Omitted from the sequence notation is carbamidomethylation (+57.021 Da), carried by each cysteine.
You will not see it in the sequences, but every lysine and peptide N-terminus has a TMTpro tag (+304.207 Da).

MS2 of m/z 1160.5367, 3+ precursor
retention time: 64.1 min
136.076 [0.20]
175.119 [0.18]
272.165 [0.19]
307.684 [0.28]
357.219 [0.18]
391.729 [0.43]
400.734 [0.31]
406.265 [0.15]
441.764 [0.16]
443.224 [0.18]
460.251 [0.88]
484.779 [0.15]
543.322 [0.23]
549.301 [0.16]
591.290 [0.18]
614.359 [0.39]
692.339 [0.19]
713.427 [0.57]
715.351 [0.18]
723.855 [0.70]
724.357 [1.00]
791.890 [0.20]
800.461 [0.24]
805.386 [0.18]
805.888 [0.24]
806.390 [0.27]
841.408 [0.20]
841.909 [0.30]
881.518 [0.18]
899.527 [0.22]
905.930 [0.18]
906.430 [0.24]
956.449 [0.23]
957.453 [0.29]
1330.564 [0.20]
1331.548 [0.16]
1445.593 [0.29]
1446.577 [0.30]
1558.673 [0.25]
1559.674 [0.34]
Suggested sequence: THAVSVSETDDYAEIIDEEDTYTMPSTR [90%]
Modifications: only the fixed ones; Elemental formula: C141[13C]7H228N34[15N]2O58S; Calculated monoisotopic mass: 3478.5894 Da; Intensity explained: 71%; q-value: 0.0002; Protein match: Focal adhesion kinase 1 (PTK2, Q05397); Residues: 386-413; Precursor neutral mass: 3478.588 Da
Annotated peaks:
imm. Y: 136.076
y1: 175.119
b2++: 272.165
b3++: 307.684
b4++: 357.219
b5-H2O++: 391.729
b5++: 400.734
b1: 406.265
y4-NH3: 443.224
y4: 460.251
b7-H2O++: 484.779
b2: 543.322
b8-H2O++: 549.301
y5: 591.290
b3: 614.359
y6: 692.339
b4: 713.427
b11++: 723.855
b11++ isotope: 724.357
b5: 800.461
b12++: 805.386
b12++ isotope: 805.888
b12++ 2nd isotope: 806.390
b6-H2O: 881.518
b6: 899.527
y8: 956.449

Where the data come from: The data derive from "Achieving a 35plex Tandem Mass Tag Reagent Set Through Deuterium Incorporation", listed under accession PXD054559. The sample analysed here came from Homo sapiens. Experimental condition: material: cells. Protein cleavage by trypsin. Fragmented using HCD.